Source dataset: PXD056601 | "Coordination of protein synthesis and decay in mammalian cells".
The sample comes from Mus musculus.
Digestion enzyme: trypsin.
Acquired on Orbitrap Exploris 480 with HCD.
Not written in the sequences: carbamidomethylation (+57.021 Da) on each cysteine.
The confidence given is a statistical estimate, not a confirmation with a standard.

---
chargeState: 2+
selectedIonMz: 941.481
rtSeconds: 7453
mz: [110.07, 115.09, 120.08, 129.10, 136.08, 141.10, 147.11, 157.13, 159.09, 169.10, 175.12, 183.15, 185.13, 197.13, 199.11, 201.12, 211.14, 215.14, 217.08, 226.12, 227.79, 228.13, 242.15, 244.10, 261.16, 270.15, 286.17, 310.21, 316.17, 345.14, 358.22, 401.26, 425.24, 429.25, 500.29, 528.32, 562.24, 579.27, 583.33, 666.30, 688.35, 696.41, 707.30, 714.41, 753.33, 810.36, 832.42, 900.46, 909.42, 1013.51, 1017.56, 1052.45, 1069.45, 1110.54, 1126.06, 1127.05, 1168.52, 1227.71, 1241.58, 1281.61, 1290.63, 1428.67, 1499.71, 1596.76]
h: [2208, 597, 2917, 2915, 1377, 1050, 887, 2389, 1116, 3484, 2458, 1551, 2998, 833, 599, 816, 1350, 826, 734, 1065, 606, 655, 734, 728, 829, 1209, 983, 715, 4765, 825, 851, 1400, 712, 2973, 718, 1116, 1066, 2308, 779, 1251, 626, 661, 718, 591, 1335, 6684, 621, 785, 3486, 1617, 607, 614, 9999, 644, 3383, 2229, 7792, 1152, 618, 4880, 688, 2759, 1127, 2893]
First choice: ALTPAFLVCVGSSPFCR 90%
Mods: only the fixed ones; Chemical formula: C84H132N22O23S2; Share of listed intensity explained: 67%; Protein match: Tetratricopeptide repeat protein 4 (Ttc4, Q8R3H9); Position in protein: 360-376; Taxon: Mus musculus; Observed mass: 1880.947 Da; Residues whose order the peaks leave open: A1-L2, P14-C16
Peak annotations: {"y1 +R": 175.12, "y4 +PFC": 579.27, "y5 +S": 666.30, "y6 +S": 753.33, "y7 +G": 810.36, "y8 +V": 909.42, "y9 +C": 1069.45, "y10 +V": 1168.52, "y11 +L": 1281.61, "y12 +F": 1428.67, "y13 +A": 1499.71, "y14 +P": 1596.76, "b2 +AL": 185.13, "b3 +T": 286.17, "y4-NH3": 562.24, "b6-H2O": 583.33, "b7-H2O": 696.41, "a2": 157.13, "internal PA-CO": 141.10, "internal PA": 169.10, "internal LT-H2O": 197.13, "internal TP": 199.11, "internal LT": 215.14, "internal FL": 261.16, "internal TPA": 270.15, "internal PAF": 316.17, "internal PAFL": 429.25, "internal PAFLVC": 688.35, "Imm-F": 120.08}